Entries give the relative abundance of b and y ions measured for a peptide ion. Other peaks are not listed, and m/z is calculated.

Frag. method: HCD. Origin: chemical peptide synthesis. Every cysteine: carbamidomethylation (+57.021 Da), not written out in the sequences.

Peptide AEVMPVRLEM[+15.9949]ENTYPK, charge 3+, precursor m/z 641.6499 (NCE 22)
147.1128 = 4 [y1]
201.0870 = 279 [b2]
244.1656 = 18 [y2]
300.1554 = 270 [b3]
431.1959 = 62 [b4]
449.7024 = 3 [y7^2+]
648.8163 = 5 [y10^2+]
698.3505 = 16 [y11^2+]
746.8768 = 999 [y12^2+]
751.3621 = 6 [y6]
758.8604 = 4 [b13^2+]
812.3971 = 523 [y13^2+]
861.9313 = 757 [y14^2+]
898.3975 = 5 [y7]
926.4526 = 21 [y15^2+]

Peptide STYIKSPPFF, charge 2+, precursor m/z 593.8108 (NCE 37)
166.0863 = 650 [y1]
189.0870 = 224 [b2]
313.1547 = 82 [y2]
352.1503 = 153 [b3]
389.2107 = 59 [b7^2+]
410.2074 = 198 [y3]
465.2344 = 68 [b4]
507.2602 = 999 [y4]
593.3293 = 49 [b5]
594.2922 = 110 [y5]
680.3614 = 186 [b6]
722.3872 = 122 [y6]
777.4141 = 125 [b7]
835.4713 = 57 [y7]
1021.5353 = 23 [b9]

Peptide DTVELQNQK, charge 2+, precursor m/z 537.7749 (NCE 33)
147.1128 = 155 [y1]
217.0819 = 435 [b2]
275.1714 = 115 [y2]
316.1503 = 76 [b3]
389.2143 = 414 [y3]
429.7376 = 26 [y7^2+]
445.1929 = 110 [b4]
517.2729 = 275 [y4]
558.2770 = 14 [b5]
630.3569 = 778 [y5]
759.3995 = 999 [y6]
858.4680 = 417 [y7]

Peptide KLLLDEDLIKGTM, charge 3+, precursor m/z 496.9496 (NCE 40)
150.0583 = 531 [y1]
242.1863 = 419 [b2]
251.1060 = 94 [y2]
275.1569 = 17 [y5^2+]
308.1275 = 32 [y3]
331.6989 = 15 [y6^2+]
355.2704 = 434 [b3]
436.2224 = 999 [y4]
468.3544 = 301 [b4]
527.3132 = 29 [b9^2+]
549.3065 = 690 [y5]
583.3813 = 372 [b5]
619.8714 = 9 [b11^2+]
662.3906 = 90 [y6]
712.4240 = 110 [b6]
777.4175 = 47 [y7]
827.4509 = 423 [b7]
940.5350 = 71 [b8]
1053.6190 = 28 [b9]

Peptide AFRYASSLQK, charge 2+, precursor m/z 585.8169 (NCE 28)
147.1128 = 503 [y1]
275.1714 = 246 [y2]
375.2139 = 41 [b3]
388.2554 = 58 [y3]
392.1928 = 44 [b7^2+]
448.7349 = 49 [b8^2+]
475.2875 = 43 [y4]
512.7642 = 41 [b9^2+]
550.2984 = 34 [y9^2+]
562.3195 = 44 [y5]
609.3143 = 116 [b5]
633.3566 = 60 [y6]
696.3464 = 52 [b6]
783.3784 = 593 [b7]
796.4199 = 59 [y7]
896.4625 = 999 [b8]
952.5211 = 31 [y8]
1024.5210 = 734 [b9]

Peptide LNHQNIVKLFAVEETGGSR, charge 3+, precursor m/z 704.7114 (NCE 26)
175.1190 = 40 [y1]
228.1343 = 93 [b2]
262.1510 = 14 [y2]
319.1725 = 49 [y3]
360.6930 = 52 [b6^2+]
365.1932 = 191 [b3]
368.1670 = 13 [y7^2+]
376.1939 = 264 [y4]
417.7012 = 33 [y8^2+]
474.2747 = 116 [b8^2+]
477.2416 = 316 [y5]
493.2518 = 119 [b4]
526.7540 = 37 [y10^2+]
530.8167 = 585 [b9^2+]
583.2960 = 65 [y11^2+]
604.3510 = 308 [b10^2+]
606.2842 = 486 [y6]
607.2947 = 255 [b5]
639.8695 = 451 [b11^2+]
647.3435 = 186 [y12^2+]
689.4037 = 370 [b12^2+]
696.8777 = 119 [y13^2+]
720.3787 = 321 [b6]
735.3268 = 999 [y7]
753.4197 = 62 [y14^2+]
753.9250 = 220 [b13^2+]
810.4412 = 208 [y15^2+]
818.4463 = 119 [b14^2+]
819.4471 = 707 [b7]
834.3952 = 839 [y8]
868.9702 = 88 [b15^2+]
874.4705 = 244 [y16^2+]
897.4809 = 45 [b16^2+]
905.4323 = 827 [y9]
925.9916 = 23 [b17^2+]
942.9999 = 219 [y17^2+]
947.5421 = 115 [b8]
969.5076 = 18 [b18^2+]
1052.5007 = 569 [y10]
1060.6262 = 51 [b9]
1165.5848 = 212 [y11]
1207.6946 = 17 [b10]
1293.6797 = 33 [y12]

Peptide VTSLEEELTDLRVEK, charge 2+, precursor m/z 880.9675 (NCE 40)
147.1128 = 74 [y1]
201.1234 = 419 [b2]
276.1554 = 24 [y2]
288.1554 = 31 [b3]
375.2238 = 72 [y3]
531.3250 = 96 [y4]
644.4090 = 999 [y5]
759.4359 = 129 [y6]
860.4836 = 256 [y7]
973.5677 = 271 [y8]
1102.6102 = 207 [y9]
1231.6528 = 263 [y10]
1360.6954 = 228 [y11]
1473.7795 = 24 [y12]
1560.8115 = 96 [y13]

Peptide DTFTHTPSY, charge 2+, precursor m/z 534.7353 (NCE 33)
182.0812 = 999 [y1]
217.0819 = 421 [b2]
269.1132 = 289 [y2]
364.1503 = 19 [b3]
366.1660 = 357 [y3]
426.6980 = 48 [y7^2+]
465.1980 = 36 [b4]
467.2137 = 202 [y4]
477.2218 = 14 [y8^2+]
602.2569 = 144 [b5]
604.2725 = 96 [y5]
703.3046 = 397 [b6]
705.3203 = 137 [y6]
800.3574 = 34 [b7]
852.3887 = 254 [y7]
887.3893 = 171 [b8]

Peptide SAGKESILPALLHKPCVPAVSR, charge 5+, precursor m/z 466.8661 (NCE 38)
159.0764 = 175 [b2]
175.1190 = 200 [y1]
216.0979 = 37 [b3]
262.1510 = 87 [y2]
265.1583 = 246 [y5^2+]
344.1928 = 53 [b4]
361.2194 = 170 [y3]
432.2565 = 364 [y4]
443.2342 = 69 [y8^2+]
473.2354 = 106 [b5]
483.2783 = 39 [y13^3+]
507.2817 = 101 [y9^2+]
515.6292 = 49 [y14^3+]
529.3093 = 999 [y5]
560.2675 = 150 [b6]
568.3151 = 40 [b16^3+]
575.8111 = 65 [y10^2+]
628.3777 = 136 [y6]
673.3515 = 219 [b7]
688.8952 = 43 [y12^2+]
724.4138 = 82 [y13^2+]
772.9401 = 59 [y14^2+]
786.4356 = 37 [b8]
788.4083 = 71 [y7]
885.4611 = 851 [y8]
1013.5561 = 126 [y9]
1150.6150 = 33 [y10]

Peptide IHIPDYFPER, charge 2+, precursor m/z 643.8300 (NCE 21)
175.1190 = 68 [y1]
251.1503 = 508 [b2]
364.2343 = 809 [b3]
518.7585 = 54 [y8^2+]
548.2827 = 42 [y4]
587.2880 = 79 [y9^2+]
711.3461 = 52 [y5]
826.3730 = 35 [y6]
923.4258 = 999 [y7]
1036.5098 = 318 [y8]

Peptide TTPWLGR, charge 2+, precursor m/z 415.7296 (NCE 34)
175.1190 = 91 [y1]
203.1026 = 170 [b2]
232.1404 = 81 [y2]
266.1555 = 22 [y4^2+]
314.6819 = 631 [y5^2+]
345.2245 = 459 [y3]
531.3038 = 636 [y4]
628.3566 = 999 [y5]

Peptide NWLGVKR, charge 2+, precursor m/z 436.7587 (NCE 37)
175.1190 = 493 [y1]
230.1555 = 14 [y4^2+]
286.6976 = 25 [y5^2+]
301.1295 = 224 [b2]
303.2139 = 70 [y2]
402.2823 = 25 [y3]
414.2136 = 151 [b3]
459.3038 = 777 [y4]
572.3879 = 999 [y5]
758.4672 = 53 [y6]

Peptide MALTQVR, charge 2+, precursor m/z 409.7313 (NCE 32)
175.1190 = 186 [y1]
203.0849 = 398 [b2]
274.1874 = 70 [y2]
316.1689 = 42 [b3]
402.2459 = 171 [y3]
503.2936 = 724 [y4]
616.3777 = 999 [y5]
687.4148 = 934 [y6]

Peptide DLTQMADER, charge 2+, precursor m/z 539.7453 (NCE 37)
175.1190 = 283 [y1]
229.1183 = 262 [b2]
304.1616 = 999 [y2]
311.1367 = 11 [y5^2+]
330.1660 = 46 [b3]
419.1885 = 88 [y3]
490.2256 = 233 [y4]
621.2661 = 513 [y5]
749.3246 = 251 [y6]
850.3723 = 320 [y7]